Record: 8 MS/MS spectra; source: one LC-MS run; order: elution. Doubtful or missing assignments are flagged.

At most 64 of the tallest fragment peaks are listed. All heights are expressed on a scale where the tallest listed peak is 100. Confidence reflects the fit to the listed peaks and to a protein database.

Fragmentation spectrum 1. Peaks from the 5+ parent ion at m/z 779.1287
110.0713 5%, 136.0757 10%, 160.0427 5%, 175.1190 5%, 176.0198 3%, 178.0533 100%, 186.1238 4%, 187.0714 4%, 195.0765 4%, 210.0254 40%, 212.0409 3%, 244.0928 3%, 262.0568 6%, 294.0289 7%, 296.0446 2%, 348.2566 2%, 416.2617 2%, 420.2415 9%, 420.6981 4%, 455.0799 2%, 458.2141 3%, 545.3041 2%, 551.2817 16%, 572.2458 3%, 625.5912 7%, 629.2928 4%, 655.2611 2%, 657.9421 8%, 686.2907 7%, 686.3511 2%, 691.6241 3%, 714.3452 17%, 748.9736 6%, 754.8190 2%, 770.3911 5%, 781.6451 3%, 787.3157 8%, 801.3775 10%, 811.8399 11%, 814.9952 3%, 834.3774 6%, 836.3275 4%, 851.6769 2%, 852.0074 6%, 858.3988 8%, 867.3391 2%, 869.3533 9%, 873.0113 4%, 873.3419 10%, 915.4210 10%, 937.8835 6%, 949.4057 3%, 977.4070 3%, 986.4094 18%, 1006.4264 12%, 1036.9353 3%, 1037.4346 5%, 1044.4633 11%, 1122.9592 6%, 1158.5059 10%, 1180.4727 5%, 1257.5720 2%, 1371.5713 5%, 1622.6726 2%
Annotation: 175.1190 y(1), 416.2617 y(3), 545.3041 y(4), 834.3774 y(6), 949.4057 y(7), 1006.4264 y(8), 572.2458 y(9)^2+, 1371.5713 y(13), 686.2907 y(13)^2+, 754.8190 y(14)^2+, 1622.6726 y(16), 811.8399 y(16)^2+, 869.3533 y(17)^2+, 937.8835 y(18)^2+, 625.5912 y(18)^3+, 986.4094 y(19)^2+, 657.9421 y(19)^3+, 1036.9353 y(20)^2+, 691.6241 y(20)^3+, 1122.9592 y(22)^2+, 748.9736 y(22)^3+, 1180.4727 y(23)^2+, 787.3157 y(23)^3+, 977.4070 y(19)-H2O^2+, 244.0928 internal GGE, 110.0713 H immonium, 136.0757 Y immonium, 1037.4346 y(20)^2+ M+1
Proposed peptides:
1. [+304.2071]-NM[+15.9949]YSGGENVQMN[+0.9840]GDTPHDGGHGGGGHGDC[+57.0215]EELQR with an M+1 precursor: 0.60
2. [+304.2071]-N[+0.9840]M[+15.9949]YSGGENVQMNGDTPHDGGHGGGGHGDC[+57.0215]EELQR with an M+1 precursor: 0.30

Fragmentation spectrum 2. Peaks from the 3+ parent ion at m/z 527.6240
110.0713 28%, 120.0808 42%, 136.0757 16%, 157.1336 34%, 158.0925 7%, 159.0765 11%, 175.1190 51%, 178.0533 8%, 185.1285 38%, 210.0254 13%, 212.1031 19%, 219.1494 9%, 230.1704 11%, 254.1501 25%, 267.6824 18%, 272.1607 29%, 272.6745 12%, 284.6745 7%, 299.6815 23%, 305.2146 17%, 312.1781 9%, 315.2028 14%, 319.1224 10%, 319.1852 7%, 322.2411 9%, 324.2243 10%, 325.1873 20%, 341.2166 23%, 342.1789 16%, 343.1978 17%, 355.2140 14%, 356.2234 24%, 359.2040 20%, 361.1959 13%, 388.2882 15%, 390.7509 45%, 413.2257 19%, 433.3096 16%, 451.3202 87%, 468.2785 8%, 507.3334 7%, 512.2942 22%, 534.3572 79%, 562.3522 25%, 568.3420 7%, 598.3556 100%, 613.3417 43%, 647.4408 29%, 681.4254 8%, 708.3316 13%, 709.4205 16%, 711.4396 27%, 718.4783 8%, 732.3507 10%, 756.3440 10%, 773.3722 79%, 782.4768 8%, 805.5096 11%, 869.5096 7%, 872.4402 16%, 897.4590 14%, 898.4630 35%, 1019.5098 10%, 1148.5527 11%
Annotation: 175.1190 y(1), 312.1781 y(2), 413.2257 y(3), 512.2942 y(4), 613.3417 y(5), 773.3722 y(6), 872.4402 y(7), 1019.5098 y(8), 1148.5527 y(9), 433.3096 b(1), 562.3522 b(2), 709.4205 b(3), 355.2140 b(3)^2+, 158.0925 y(1)-NH3, 756.3440 y(6)-NH3, 272.6745 b(2)-H2O^2+, 534.3572 a(2), 681.4254 a(3), 110.0713 H immonium, 120.0808 F immonium, 305.2146 intact tag
Proposed peptides:
1. [+304.2071]-KEFVC[+57.0215]TVTHR: 0.65
2. K[+304.2071]EFVC[+57.0215]TVTHR: 0.30
Positional isomers that this scan does not fully resolve.

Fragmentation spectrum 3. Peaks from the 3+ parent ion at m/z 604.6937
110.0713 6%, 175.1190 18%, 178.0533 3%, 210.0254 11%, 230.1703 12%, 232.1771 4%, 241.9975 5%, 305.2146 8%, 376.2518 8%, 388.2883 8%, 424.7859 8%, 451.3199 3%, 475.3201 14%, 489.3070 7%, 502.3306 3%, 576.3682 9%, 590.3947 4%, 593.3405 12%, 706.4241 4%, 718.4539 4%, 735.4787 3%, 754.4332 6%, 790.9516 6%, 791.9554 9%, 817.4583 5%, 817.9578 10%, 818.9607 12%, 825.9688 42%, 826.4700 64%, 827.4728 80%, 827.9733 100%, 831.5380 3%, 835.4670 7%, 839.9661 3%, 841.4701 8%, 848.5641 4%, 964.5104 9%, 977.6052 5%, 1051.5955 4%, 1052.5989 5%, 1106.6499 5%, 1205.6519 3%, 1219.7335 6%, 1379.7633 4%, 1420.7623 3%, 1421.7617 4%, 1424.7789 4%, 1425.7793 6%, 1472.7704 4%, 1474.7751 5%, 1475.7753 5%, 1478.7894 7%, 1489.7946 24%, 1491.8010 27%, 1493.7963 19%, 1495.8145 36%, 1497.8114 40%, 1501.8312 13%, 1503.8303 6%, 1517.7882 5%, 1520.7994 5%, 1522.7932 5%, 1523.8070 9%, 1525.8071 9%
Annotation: 175.1190 y(1), 735.4787 y(3), 848.5641 y(4), 424.7859 y(4)^2+, 977.6052 y(5), 489.3070 y(5)^2+, 1106.6499 y(6), 1219.7335 y(7), 1379.7633 y(8), 593.3405 b(2), 706.4241 b(3), 835.4670 b(4), 964.5104 b(5), 1205.6519 b(7), 590.3947 y(2)-NH3, 718.4539 y(3)-NH3, 831.5380 y(4)-NH3, 817.4583 b(4)-H2O, 305.2146 intact tag
Proposed peptides:
1. K[+304.2071]C[+57.0215]LEELQK[+304.2071]R: 0.85
2. anything else: 0.15
Intensity explained: 15%

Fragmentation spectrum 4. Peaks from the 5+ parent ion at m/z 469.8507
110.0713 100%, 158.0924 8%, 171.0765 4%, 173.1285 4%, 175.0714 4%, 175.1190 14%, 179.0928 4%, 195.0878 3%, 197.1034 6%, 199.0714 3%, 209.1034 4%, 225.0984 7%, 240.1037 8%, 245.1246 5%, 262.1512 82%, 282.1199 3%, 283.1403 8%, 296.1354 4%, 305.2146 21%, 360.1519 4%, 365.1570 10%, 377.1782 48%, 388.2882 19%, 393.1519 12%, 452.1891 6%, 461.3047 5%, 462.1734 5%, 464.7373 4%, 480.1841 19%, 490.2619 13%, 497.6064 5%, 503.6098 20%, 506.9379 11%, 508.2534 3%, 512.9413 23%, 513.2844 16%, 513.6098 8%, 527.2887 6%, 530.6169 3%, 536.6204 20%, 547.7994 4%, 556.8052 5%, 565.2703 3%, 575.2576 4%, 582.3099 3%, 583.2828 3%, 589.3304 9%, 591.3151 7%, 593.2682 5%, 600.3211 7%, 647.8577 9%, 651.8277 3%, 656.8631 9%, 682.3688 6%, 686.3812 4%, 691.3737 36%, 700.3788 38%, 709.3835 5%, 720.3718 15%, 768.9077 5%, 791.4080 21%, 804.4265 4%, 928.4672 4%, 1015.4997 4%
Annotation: 175.1190 y(1), 262.1512 y(2), 377.1782 y(3), 490.2619 y(4), 589.3304 y(5), 720.3718 y(6), 791.4080 y(7), 928.4672 y(8), 464.7373 y(8)^2+, 1015.4997 y(9), 508.2534 y(9)^2+, 651.8277 y(12)^2+, 691.3737 y(16)^3+, 709.3835 b(11)^2+, 158.0924 y(1)-NH3, 245.1246 y(2)-NH3, 360.1519 y(3)-NH3, 199.0714 b(2)-H2O, 393.1519 b(4)-H2O, 480.1841 b(5)-H2O, 593.2682 b(6)-H2O, 513.2844 b(7)-H2O^2+, 556.8052 b(8)-H2O^2+, 600.3211 b(9)-H2O^2+, 656.8631 b(10)-H2O^2+, 700.3788 b(11)-H2O^2+, 768.9077 b(12)-H2O^2+, 804.4265 b(13)-H2O^2+, 175.0714 internal SS, 195.0878 internal GH, 197.1034 internal HS-CO, 209.1034 internal HA, 225.0984 internal HS, 282.1199 internal SGH, 296.1354 internal SHA, 110.0713 H immonium, 305.2146 intact tag
Proposed peptides:
1. ESGHSLK[+304.2071]SSLSHAMVIDSR: 0.99
Intensity explained: 72%

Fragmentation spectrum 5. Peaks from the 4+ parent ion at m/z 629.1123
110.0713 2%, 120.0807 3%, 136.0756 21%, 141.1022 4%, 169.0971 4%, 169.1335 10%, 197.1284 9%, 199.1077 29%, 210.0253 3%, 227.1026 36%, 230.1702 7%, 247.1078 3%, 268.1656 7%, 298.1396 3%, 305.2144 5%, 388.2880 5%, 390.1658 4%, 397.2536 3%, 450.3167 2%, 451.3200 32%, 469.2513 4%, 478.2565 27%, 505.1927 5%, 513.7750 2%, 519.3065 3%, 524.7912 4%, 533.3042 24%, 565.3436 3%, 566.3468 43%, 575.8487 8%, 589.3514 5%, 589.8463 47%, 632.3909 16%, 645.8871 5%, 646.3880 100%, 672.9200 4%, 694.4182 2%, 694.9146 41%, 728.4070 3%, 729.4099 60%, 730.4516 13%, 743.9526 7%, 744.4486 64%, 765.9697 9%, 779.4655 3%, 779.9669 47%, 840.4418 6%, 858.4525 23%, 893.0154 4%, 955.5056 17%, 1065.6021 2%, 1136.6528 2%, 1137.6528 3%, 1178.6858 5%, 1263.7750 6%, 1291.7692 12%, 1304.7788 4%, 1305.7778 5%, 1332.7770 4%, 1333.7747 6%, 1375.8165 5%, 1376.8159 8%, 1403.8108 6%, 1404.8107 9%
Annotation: 451.3200 y(1), 566.3468 y(2), 729.4099 y(3), 858.4525 y(4), 955.5056 y(5), 478.2565 y(5)^2+, 513.7750 y(6)^2+, 1065.6021 b(6), 533.3042 b(6)^2+, 1178.6858 b(7), 589.8463 b(7)^2+, 1291.7692 b(8), 646.3880 b(8)^2+, 694.9146 b(9)^2+, 744.4486 b(10)^2+, 779.9669 b(11)^2+, 893.0154 b(13)^2+, 840.4418 y(4)-H2O, 469.2513 y(5)-H2O^2+, 524.7912 b(6)-NH3^2+, 1263.7750 a(8), 141.1022 internal AP-CO, 169.0971 internal AP, 169.1335 internal PV-CO, 197.1284 internal PV, 199.1077 internal PE-CO, 227.1026 internal PE, 268.1656 internal PVA, 298.1396 internal APE, 390.1658 internal PEY, 505.1927 internal PEYD, 120.0807 F immonium, 136.0756 Y immonium, 305.2144 intact tag
Proposed peptides:
1. K[+304.2071]FAREEIIPVAPEYDK[+304.2071]: 0.55
2. [+304.2071]-KFAREEIIPVAPEYDK[+304.2071]: 0.40
Positional isomers that this scan does not fully resolve.

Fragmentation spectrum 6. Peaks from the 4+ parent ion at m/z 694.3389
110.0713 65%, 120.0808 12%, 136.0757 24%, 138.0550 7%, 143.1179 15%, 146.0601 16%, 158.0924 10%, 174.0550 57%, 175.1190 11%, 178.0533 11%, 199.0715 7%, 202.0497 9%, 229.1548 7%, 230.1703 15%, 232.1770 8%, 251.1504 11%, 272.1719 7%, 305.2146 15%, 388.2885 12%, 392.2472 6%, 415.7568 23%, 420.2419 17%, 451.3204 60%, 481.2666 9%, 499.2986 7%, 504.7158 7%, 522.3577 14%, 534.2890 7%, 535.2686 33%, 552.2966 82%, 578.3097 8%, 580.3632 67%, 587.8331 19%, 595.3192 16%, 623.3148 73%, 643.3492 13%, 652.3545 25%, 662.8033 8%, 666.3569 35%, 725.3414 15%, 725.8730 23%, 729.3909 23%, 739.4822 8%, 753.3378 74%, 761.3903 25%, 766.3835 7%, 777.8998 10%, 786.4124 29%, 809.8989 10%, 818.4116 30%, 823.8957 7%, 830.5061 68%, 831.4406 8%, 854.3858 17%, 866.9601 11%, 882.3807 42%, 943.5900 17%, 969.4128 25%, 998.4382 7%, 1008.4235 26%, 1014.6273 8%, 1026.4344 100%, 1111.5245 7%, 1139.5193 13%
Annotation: 451.3204 y(1), 580.3632 y(2), 830.5061 y(4), 415.7568 y(4)^2+, 943.5900 y(5), 1014.6273 y(6), 587.8331 y(7)^2+, 652.3545 y(8)^2+, 725.8730 y(9)^2+, 761.3903 y(10)^2+, 818.4116 y(11)^2+, 420.2419 b(1), 535.2686 b(2), 753.3378 b(3), 882.3807 b(4), 969.4128 b(5), 1026.4344 b(6), 1139.5193 b(7), 643.3492 y(8)-H2O^2+, 729.3909 y(10)-CH4SO^2+, 786.4124 y(11)-CH4SO^2+, 809.8989 y(11)-NH3^2+, 1111.5245 y(16)-H2O^2+, 1008.4235 b(6)-H2O, 392.2472 a(1), 725.3414 a(3), 854.3858 a(4), 998.4382 a(6), 251.1504 internal LH, 110.0713 H immonium, 305.2146 intact tag
Proposed peptides:
1. [+304.2071]-DDW[+31.9898]ESGLNAM[+15.9949]EC[+57.0215]ALHLEK[+304.2071]: 0.90
Intensity explained: 63%

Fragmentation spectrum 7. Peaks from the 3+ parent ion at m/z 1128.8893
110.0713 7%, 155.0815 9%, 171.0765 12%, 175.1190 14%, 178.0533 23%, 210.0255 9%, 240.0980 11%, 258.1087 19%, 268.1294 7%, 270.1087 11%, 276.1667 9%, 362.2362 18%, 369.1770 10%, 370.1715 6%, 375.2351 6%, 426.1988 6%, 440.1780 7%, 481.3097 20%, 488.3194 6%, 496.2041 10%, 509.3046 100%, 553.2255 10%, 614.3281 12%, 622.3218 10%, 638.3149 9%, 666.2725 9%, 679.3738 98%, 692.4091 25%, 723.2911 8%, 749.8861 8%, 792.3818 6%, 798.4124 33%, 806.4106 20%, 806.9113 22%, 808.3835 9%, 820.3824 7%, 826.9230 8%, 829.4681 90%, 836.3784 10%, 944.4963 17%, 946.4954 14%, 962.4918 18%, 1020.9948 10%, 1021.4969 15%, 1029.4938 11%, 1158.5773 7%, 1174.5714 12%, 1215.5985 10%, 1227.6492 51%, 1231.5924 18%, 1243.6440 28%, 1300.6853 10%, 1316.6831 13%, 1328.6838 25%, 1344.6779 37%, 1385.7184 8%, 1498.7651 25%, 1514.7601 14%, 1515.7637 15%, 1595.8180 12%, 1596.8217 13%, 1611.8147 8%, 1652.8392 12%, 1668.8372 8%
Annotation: 175.1190 y(1), 276.1667 y(2), 375.2351 y(3), 488.3194 y(4), 692.4091 y(6), 829.4681 y(7), 944.4963 y(8), 1227.6492 y(11), 614.3281 y(11)^2+, 1385.7184 y(13), 1498.7651 y(14), 749.8861 y(14)^2+, 1595.8180 y(15), 798.4124 y(15)^2+, 1652.8392 y(16), 826.9230 y(16)^2+, 1020.9948 y(20)^2+, 362.2362 b(1), 509.3046 b(2), 679.3738 b(4), 946.4954 b(7), 1174.5714 b(9), 1231.5924 b(10), 1344.6779 b(11), 481.3097 a(2), 1316.6831 a(11), 155.0815 internal GP, 171.0765 internal P[+15.9949]G, 240.0980 internal P[+15.9949]GS-H2O, 258.1087 internal P[+15.9949]GS, 268.1294 internal P[+15.9949]GP, 369.1770 internal PP[+15.9949]GT, 496.2041 internal PP[+15.9949]GP[+15.9949]D, 553.2255 internal PP[+15.9949]GP[+15.9949]DG, 110.0713 H immonium, 1021.4969 y(20)^2+ M+1, 1596.8217 y(15) M+1
Proposed peptides:
1. [+304.2071]-GFP[+15.9949]GPP[+15.9949]GP[+15.9949]DGLP[+15.9949]GSMGPP[+15.9949]GTPSVDHGFLVTR: 0.30
2. [+304.2071]-GFP[+15.9949]GP[+15.9949]P[+15.9949]GPDGLP[+15.9949]GSMGPP[+15.9949]GTPSVDHGFLVTR: 0.30
3. [+304.2071]-GFP[+15.9949]GPP[+15.9949]GP[+15.9949]DGLPGSM[+15.9949]GPP[+15.9949]GTPSVDHGFLVTR: 0.10
4. anything else: 0.30
Positional isomers that this scan does not fully resolve.

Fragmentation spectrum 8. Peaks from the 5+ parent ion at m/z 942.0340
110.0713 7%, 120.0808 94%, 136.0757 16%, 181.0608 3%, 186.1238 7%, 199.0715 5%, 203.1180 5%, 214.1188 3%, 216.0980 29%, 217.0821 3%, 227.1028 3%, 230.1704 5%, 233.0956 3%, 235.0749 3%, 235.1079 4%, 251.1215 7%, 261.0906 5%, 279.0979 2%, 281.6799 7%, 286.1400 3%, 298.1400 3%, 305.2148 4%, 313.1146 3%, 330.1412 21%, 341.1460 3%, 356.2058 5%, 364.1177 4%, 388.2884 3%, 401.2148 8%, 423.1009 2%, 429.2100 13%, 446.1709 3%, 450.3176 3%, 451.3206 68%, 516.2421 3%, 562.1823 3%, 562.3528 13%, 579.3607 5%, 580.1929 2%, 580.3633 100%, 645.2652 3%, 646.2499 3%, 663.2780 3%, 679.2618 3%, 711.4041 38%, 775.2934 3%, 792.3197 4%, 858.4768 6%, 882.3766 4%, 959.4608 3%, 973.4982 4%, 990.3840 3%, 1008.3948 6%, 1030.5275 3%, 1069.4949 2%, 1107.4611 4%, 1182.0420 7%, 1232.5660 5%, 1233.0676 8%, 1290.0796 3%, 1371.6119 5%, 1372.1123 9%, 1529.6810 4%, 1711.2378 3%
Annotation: 451.3206 y(1), 580.3633 y(2), 711.4041 y(3), 356.2058 y(3)^2+, 858.4768 y(4), 973.4982 y(5), 1030.5275 y(6), 216.0980 b(2), 330.1412 b(3), 429.2100 b(4), 516.2421 b(5), 663.2780 b(6), 792.3197 b(7), 1008.3948 b(9), 1107.4611 b(10), 562.3528 y(2)-H2O, 281.6799 y(2)-H2O^2+, 199.0715 b(2)-NH3, 313.1146 b(3)-NH3, 645.2652 b(6)-H2O, 646.2499 b(6)-NH3, 775.2934 b(7)-NH3, 990.3840 b(9)-H2O, 401.2148 a(4), 186.1238 internal NV-CO, 214.1188 internal NV, 217.0821 internal ES, 227.1028 internal PE, 233.0956 internal ME-CO, 235.0749 internal SM[+15.9949], 261.0906 internal ME, 279.0979 internal YD, 286.1400 internal LGD, 341.1460 internal PEN, 364.1177 internal SM[+15.9949]E, 446.1709 internal C[+57.0215]LGD, 110.0713 H immonium, 120.0808 F immonium, 136.0757 Y immonium, 305.2148 intact tag
Proposed peptides:
1. SQNVSM[+15.9949]ESEVYDTPENIVHGSGSQLFDHVAEC[+57.0215]LGDFMEK[+304.2071]: 0.90
Intensity explained: 84%

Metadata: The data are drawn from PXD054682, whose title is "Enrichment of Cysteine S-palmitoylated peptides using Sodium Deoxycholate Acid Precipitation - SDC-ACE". Species listed for the study: Acyrthosiphon pisum and Mus musculus. Sample conditions: material: tissue membrane protein fraction (pooled TMT mix of six tissues); tmt channels: kidney, heart, brain, liver, brown adipose tissue, white adipose tissue (2 replicates each), tissue mixture; extract: SDC-ACE enriched de-palmitoylated peptides; method: TMTpro labelling, high pH RP fractionation, Orbitrap Exploris 480, HCD; fraction: high pH fraction 05. For digestion, trypsin was used. Fragmentation = HCD.